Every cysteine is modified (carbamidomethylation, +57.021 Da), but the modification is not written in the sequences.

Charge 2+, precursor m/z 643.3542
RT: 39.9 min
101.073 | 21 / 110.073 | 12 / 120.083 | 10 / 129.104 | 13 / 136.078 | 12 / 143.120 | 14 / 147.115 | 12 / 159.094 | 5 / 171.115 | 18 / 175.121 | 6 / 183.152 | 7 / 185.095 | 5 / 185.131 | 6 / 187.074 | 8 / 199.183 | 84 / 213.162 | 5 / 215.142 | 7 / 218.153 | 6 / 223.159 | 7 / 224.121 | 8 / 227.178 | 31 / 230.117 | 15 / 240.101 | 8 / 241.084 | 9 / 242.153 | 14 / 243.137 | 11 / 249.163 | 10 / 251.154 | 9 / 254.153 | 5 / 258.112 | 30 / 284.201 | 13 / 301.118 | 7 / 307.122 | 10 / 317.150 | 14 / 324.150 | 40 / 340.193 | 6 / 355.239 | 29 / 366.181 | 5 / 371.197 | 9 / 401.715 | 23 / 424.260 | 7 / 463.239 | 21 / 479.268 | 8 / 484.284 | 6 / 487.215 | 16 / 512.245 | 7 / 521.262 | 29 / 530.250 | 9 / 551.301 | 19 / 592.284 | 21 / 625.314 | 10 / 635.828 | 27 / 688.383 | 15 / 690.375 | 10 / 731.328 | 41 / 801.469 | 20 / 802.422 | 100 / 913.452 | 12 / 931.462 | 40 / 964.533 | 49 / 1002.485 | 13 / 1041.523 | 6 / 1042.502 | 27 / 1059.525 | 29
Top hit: IIQEPIEGGMAK (confidence 0.99)
Formula: C56H96N14O18S; Monoisotopic mass: 1284.6748 Da; Precursor error: +14.8 ppm; Intensity explained: 56%; Bond coverage: 7 of 11; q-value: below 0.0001; Taxon: Carnobacterium divergens; Observed mass: 1284.694 Da
Assignments: 147.115 (y1), 218.153 (y2), 463.239 (y5), 592.284 (y6), 802.422 (y8), 401.715 (y8++), 931.462 (y9), 1059.525 (y10), 227.178 (b2), 355.239 (b3), 484.284 (b4), 129.104 (y1-H2O), 913.452 (y9-H2O), 1041.523 (y10-H2O), 1042.502 (y10-NH3), 521.262 (y10-H2O++), 199.183 (a2), 187.074 (internal-EG), 215.142 (internal-IE-CO), 230.117 (internal-QE-CO), 240.101 (internal-QE-H2O), 242.153 (internal-IQ), 243.137 (internal-IE), 258.112 (internal-QE), 340.193 (internal-EPI), 371.197 (internal-IQE), 101.073 (Q immonium)
Likely co-fragmented peptide: WHYIGNLQTR, 2+, precursor 644.34. Ions: 175.121 (y1), 324.150 (b2), 487.215 (b3), 688.383 (y6), 801.469 (y7), 964.533 (y8)

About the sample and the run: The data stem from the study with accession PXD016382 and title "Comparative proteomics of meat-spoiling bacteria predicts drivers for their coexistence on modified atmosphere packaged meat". Sample conditions: material: bacterial cells; medium: meat simulation medium; time: exponential growth phase. Proteolytic enzyme: trypsin. Setup: Q Exactive HF-X, HCD.